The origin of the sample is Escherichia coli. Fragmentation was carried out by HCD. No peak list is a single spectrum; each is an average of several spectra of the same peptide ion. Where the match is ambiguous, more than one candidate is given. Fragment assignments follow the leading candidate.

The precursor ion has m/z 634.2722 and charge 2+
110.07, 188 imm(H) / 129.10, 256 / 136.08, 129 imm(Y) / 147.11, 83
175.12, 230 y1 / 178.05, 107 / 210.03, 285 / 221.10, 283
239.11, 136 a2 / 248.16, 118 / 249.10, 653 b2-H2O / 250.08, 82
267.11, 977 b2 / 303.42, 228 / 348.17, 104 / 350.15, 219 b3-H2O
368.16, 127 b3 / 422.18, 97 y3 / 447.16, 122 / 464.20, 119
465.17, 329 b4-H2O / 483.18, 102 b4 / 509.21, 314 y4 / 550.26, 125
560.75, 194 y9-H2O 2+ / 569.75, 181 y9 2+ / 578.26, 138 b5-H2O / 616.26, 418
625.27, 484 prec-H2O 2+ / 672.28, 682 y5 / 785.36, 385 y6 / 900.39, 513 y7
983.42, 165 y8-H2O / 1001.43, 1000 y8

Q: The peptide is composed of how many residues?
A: It contains 10 residues.

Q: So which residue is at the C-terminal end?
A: Arginine, symbol R.

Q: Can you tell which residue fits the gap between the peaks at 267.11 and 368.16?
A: The spacing comes out at 101.05. That corresponds to threonine (T), residue mass 101.05.

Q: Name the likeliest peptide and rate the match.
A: {"EHTDIYSSC(cam)R": "99%"}